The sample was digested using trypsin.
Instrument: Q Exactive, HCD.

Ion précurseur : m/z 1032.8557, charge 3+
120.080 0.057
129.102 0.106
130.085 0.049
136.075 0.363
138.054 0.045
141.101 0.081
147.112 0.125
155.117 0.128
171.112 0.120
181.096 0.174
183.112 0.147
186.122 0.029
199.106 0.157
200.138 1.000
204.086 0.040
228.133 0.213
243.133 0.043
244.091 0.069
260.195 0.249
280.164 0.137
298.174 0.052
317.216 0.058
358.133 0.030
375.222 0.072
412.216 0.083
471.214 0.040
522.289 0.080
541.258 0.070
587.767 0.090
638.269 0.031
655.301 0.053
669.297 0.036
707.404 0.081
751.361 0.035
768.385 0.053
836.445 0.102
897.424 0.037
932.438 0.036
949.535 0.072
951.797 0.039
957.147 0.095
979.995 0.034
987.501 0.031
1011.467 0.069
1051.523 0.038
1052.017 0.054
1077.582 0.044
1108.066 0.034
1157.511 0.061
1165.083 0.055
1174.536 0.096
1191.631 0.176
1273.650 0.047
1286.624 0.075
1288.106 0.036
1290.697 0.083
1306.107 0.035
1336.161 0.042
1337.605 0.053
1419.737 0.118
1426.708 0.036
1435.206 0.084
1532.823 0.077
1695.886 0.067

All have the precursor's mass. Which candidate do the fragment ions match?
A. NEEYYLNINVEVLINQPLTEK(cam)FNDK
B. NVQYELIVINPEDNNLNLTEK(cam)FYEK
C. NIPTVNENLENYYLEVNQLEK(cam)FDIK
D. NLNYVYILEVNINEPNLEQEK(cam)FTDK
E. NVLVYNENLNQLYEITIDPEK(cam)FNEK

Answer: C
Totals of matched b and y ions: 3 for A, 1 for B, 21 for C, 4 for D and 2 for E.

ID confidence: 90%
Peak annotations:
- 147.112: y1 +K
- 260.195: y2 +I
- 375.222: y3 +D
- 522.289: y4 +F
- 707.404: y5 +K(cam)
- 836.445: y6 +E
- 949.535: y7 +L
- 1077.582: y8 +Q
- 1191.631: y9 +N
- 1290.697: y10 +V
- 1419.737: y11 +E
- 1532.823: y12 +L
- 1695.886: y13 +Y
- 1051.523: y16(2+) +ENY
- 1108.066: y17(2+) +L
- 1165.083: y18(2+) +N
- 1286.624: y20(2+) +NE
- 1336.161: y21(2+) +V
- 1435.206: y23(2+) +PT
- 957.147: y23(3+)
- 228.133: b2 +NI
- 768.385: b7
- 129.102: y1-H2O
- 130.085: y1-NH3
- 751.361: b7-NH3
- 200.138: a2
- 171.112: PT-CO internal
- 181.096: PT-H2O internal
- 199.106: PT internal
- 243.133: LE internal
- 244.091: NE internal
- 280.164: PTV-H2O internal
- 298.174: PTV internal
- 358.133: NEN internal
- 412.216: PTVN internal
- 471.214: NENL internal
- 541.258: PTVNE internal
- 655.301: PTVNEN internal
- 120.080: Imm-F
- 136.075: Imm-Y
- 1052.017: y16(2+) M+1